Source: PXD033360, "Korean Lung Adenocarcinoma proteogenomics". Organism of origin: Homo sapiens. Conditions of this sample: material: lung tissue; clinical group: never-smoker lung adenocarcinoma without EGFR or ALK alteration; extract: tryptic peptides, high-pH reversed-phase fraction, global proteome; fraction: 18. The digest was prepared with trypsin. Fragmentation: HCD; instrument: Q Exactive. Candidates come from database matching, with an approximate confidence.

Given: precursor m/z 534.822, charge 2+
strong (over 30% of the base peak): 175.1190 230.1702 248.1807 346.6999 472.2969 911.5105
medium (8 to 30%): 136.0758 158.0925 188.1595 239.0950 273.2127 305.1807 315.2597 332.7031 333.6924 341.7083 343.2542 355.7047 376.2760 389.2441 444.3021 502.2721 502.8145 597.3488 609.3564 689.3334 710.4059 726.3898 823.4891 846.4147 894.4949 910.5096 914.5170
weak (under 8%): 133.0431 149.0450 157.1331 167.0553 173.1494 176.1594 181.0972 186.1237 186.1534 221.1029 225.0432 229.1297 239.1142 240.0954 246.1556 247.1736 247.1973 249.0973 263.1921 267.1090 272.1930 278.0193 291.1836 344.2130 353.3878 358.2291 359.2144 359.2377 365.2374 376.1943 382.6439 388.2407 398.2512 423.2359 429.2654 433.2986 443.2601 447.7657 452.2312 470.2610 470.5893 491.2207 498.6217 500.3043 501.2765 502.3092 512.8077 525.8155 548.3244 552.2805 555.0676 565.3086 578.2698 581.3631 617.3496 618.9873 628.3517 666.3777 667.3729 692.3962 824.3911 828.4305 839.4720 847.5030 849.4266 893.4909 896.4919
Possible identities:
1) (tmt)-LEHTLAR (firm, 98%)
Mods: a TMT 6/10/11-plex tag on the N-terminus; Chemical formula: C44[13C]4H82N13[15N]O13; Calculated monoisotopic mass: 1067.6290 Da; Share of listed intensity explained: 46%; Cleavages seen: 6 of 6; From protein: Calcium-transporting ATPase type 2C member 1 (ATP2C1, P98194); Protein's organism: Homo sapiens; Measured neutral mass: 1067.629 Da; Order not fixed by the main ion series: none
Fragment assignments:
158.0925 → y1-NH3
175.1190 → y1
229.1297 → y2-NH3
230.1702 → intact tag
246.1556 → y2
315.2597 → a1
343.2542 → b1
346.6999 → b4-H2O^2
355.7047 → b4^2
359.2377 → y3
423.2359 → int. HTLA
443.2601 → y4-NH3
444.3021 → a2
447.7657 → b6^2
472.2969 → b2
525.8155 → p-H2O^2
581.3631 → a3
597.3488 → y5
609.3564 → b3
692.3962 → b4-H2O
710.4059 → b4
726.3898 → y6
823.4891 → b5